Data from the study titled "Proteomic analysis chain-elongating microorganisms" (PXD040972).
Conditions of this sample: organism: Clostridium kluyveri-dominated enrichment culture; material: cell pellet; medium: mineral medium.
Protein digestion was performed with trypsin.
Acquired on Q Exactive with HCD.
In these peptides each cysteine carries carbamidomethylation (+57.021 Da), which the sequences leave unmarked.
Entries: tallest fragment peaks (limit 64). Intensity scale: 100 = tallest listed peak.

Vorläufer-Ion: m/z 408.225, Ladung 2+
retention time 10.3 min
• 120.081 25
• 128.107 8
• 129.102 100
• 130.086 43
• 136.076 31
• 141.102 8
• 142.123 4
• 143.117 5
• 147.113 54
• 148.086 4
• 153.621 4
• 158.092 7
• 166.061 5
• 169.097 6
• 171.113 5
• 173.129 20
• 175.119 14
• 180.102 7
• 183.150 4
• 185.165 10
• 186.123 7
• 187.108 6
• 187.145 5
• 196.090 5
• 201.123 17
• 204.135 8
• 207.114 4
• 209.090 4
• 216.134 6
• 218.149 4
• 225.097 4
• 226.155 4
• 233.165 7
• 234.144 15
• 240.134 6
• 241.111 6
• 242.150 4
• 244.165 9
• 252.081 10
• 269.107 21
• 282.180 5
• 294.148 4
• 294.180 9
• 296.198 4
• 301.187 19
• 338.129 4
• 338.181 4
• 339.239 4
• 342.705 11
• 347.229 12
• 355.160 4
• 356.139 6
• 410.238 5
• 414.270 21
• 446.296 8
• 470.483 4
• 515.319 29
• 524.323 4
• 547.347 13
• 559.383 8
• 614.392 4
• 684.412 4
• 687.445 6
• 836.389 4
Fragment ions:
- 129.10: y1-H2O
- 130.09: y1-NH3
- 147.11: y1
- 216.13: y2-H2O
- 234.14: y2
- 241.11: a2
- 269.11: b2
- 338.13: b3-H2O
- 338.18: int. HSI
- 342.71: y6^2
- 347.23: y3
- 356.14: b3
- 547.35: y5
Candidates:
1) MHSIISK: very high
Monoisotopic mass: 814.4371 Da; Intensity explained: 41%; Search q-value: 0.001